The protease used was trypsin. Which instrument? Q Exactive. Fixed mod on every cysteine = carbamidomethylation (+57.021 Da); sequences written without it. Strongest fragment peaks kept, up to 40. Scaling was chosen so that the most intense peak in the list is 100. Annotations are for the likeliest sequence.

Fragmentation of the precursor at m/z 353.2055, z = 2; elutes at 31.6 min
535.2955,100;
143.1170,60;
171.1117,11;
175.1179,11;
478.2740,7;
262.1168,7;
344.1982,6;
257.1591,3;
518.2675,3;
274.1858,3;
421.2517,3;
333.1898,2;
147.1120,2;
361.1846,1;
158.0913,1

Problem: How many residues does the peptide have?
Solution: 7 amino acid residues.

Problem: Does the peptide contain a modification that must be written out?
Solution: None to report.

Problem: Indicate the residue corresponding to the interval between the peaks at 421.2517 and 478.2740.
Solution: The spacing comes out at 57.0223. That corresponds to glycine (G), residue mass 57.0215.

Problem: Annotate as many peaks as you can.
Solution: [(143.1170, "a2"), (158.0913, "y1-NH3"), (171.1117, "b2"), (175.1179, "y1"), (257.1591, "y2-NH3"), (262.1168, "int GGF"), (274.1858, "y2"), (344.1982, "p-H2O++"), (361.1846, "int GGFV"), (421.2517, "y3"), (478.2740, "y4"), (518.2675, "y5-NH3"), (535.2955, "y5")]

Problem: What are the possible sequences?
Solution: GLGGFVR
Probability correct: 99%

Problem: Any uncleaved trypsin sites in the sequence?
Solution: No site was missed.

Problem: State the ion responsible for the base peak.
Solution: Ion: y5. m/z: 535.2955. Corresponds to the last 5 residues (GGFVR), charge 1+.